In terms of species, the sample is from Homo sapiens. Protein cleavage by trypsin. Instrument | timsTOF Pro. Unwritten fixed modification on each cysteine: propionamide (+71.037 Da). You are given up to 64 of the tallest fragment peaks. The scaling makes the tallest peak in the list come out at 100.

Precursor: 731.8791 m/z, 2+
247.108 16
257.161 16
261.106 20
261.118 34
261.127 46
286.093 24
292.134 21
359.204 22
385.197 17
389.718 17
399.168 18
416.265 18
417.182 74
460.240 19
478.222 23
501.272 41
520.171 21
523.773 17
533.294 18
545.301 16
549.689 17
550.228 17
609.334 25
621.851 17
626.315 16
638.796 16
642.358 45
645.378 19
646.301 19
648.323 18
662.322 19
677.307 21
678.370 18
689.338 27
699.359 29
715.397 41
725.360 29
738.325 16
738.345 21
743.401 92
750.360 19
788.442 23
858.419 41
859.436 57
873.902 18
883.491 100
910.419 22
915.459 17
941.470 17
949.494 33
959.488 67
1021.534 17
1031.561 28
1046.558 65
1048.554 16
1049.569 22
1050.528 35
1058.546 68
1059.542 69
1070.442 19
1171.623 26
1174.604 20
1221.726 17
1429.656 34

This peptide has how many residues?
Peptide length = 13 residues.

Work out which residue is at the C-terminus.
Arginine, R.

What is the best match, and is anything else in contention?
GFSIVTDTPELQR
Conf.: 0.99

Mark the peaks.
- 416.265: y3
- 545.301: y4
- 642.358: y5
- 743.401: y6
- 858.419: y7
- 959.488: y8
- 1058.546: y9
- 1171.623: y10
- 292.134: b3
- 941.470: y8-H2O
- 1059.542: y9 13C